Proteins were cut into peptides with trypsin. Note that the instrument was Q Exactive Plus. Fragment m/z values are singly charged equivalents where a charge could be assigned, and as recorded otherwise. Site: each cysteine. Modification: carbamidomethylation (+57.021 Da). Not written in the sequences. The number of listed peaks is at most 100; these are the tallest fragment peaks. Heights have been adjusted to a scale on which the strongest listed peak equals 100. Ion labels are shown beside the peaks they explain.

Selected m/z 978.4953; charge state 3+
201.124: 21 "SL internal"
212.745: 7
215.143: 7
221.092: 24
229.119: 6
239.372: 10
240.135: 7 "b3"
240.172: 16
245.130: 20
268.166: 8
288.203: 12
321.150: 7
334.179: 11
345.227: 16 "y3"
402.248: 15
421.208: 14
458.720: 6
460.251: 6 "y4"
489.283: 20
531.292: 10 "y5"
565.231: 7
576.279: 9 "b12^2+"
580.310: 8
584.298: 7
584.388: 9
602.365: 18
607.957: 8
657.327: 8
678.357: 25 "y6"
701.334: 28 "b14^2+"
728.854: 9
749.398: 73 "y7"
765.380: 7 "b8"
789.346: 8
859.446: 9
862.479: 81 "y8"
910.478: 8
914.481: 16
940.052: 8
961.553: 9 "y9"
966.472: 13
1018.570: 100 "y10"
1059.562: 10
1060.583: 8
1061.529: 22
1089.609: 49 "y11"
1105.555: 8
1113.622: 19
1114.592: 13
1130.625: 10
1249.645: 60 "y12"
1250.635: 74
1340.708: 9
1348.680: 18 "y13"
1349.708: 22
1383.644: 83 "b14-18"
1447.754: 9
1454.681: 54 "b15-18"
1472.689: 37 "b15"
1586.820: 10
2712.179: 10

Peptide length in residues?
29 residues in total.

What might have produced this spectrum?
- APALM[+15.9949]AGHSLGEYSALVCAGVIAFADAVR: 0.99

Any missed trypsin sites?
No, none.